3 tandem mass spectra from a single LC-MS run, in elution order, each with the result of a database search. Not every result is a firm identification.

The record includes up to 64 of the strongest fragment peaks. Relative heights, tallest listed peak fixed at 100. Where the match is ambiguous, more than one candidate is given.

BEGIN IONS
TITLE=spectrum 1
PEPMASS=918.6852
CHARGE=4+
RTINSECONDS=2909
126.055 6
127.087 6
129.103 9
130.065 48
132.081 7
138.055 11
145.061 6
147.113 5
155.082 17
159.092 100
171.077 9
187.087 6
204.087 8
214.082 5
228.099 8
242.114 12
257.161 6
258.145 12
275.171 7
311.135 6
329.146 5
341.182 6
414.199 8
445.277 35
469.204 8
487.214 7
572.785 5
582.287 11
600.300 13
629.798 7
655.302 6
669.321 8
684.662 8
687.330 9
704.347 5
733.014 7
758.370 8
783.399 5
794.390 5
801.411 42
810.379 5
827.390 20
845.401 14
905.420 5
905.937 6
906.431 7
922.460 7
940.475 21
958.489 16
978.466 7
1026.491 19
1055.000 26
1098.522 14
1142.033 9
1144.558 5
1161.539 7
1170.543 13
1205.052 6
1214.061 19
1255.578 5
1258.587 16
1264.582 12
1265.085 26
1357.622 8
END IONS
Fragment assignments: a2+ at 127.087 | y1-H2O+ at 129.103 | int. GS at 145.061 | y1+ at 147.113 | b2+ at 155.082 | imm. W at 159.092 | b3+ at 242.114 | y2-H2O+ at 257.161 | y2-NH3+ at 258.145 | y2+ at 275.171 | b4-H2O+ at 311.135 | b4+ at 329.146 | int. DGLQ at 414.199 | y4+ at 445.277 | b6-H2O+ at 469.204 | b6+ at 487.214 | b7-H2O+ at 582.287 | b7+ at 600.300 | y13++ at 629.798 | b8-H2O+ at 669.321 | y21+++ at 684.662 | b8+ at 687.330 | b9+ at 758.370 | y8-H2O+ at 783.399 | y8+ at 801.411 | b10-H2O+ at 827.390 | b10+ at 845.401 | y28+++ at 905.420 | y18++ at 905.937 | b11-H2O+ at 940.475 | b11+ at 958.489 | y21++ at 1026.491 | y22++ at 1055.000 | y23++ at 1098.522 | y24++ at 1142.033 | b12+ at 1144.558 | y12+ at 1161.539 | y25++ at 1170.543 | y26-H2O++ at 1205.052 | y26++ at 1214.061 | y27-H2O++ at 1255.578 | y13+ at 1258.587 | y27++ at 1264.582 | y27++ M+1 at 1265.085 | y28++ at 1357.622
Sequence: PGSSGTLSASIWTSGSSGPGSASTRHPGSSEPGSDGLQK
Match confidence: 0.99
Other contenders: n/a
Molecular formula: C151H239N47O60
Explained intensity: 79%
Bonds covered: 23 of 38
Measured neutral mass: 3670.712 Da
Order not fixed by the main ion series: P1-G2, G5-T6, P19-S21, A22-H26, G28-E31, P32-D35, G36-L37

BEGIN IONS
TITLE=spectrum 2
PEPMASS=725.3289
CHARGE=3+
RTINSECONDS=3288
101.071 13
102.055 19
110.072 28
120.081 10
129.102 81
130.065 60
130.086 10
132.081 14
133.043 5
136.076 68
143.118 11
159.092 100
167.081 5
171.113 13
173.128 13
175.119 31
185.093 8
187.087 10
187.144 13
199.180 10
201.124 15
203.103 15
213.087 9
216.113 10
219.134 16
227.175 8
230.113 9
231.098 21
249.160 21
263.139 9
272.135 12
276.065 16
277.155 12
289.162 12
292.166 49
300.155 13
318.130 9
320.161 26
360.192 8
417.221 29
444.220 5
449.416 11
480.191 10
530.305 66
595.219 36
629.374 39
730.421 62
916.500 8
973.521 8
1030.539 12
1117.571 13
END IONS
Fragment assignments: imm. Q at 101.071 | imm. E at 102.055 | a1+ at 129.102 | imm. C(cam) at 133.043 | imm. Y at 136.076 | imm. W at 159.092 | int. TV-CO at 173.128 | y1+ at 175.119 | int. TT-H2O at 185.093 | int. TV at 201.124 | int. TT at 203.103 | int. TE-H2O at 213.087 | int. TE at 231.098 | y2-NH3+ at 272.135 | int. C(+57.02)D at 276.065 | y2+ at 289.162 | a2+ at 292.166 | int. TES at 318.130 | b2+ at 320.161 | y3+ at 417.221 | b3+ at 480.191 | y4+ at 530.305 | b4+ at 595.219 | y5+ at 629.374 | y6+ at 730.421 | y7+ at 916.500 | y8+ at 973.521 | y9+ at 1030.539 | y10+ at 1117.571
Sequence: (+57.02)-VYC(+57.02)DMTTESGGWTVIQNR
Match confidence: 0.75
Other contenders: n/a
Measured neutral mass: 2172.965 Da

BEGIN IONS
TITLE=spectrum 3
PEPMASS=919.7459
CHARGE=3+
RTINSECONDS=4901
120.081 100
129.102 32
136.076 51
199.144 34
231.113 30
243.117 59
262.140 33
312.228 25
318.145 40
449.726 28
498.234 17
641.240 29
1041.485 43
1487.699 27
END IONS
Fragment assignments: imm. F at 120.081 | y1-H2O+ at 129.102 | imm. Y at 136.076 | b2+ at 231.113 | y2+ at 262.140 | b3+ at 318.145 | b5+ at 641.240 | y9+ at 1041.485 | y13+ at 1487.699
Sequence: (+26.02)-FGSYC(+57.02)PTTC(+57.02)GIADFLSNYQTSVDK
Match confidence: 0.40
Other contenders: n/a
Measured neutral mass: 2756.216 Da

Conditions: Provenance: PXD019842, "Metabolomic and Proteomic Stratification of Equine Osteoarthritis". The sample was prepared from Equus caballus. Sample conditions: material: synovial fluid; extract: ProteoMiner depleted. Protein cleavage by trypsin. Mass spectrometer: Q Exactive.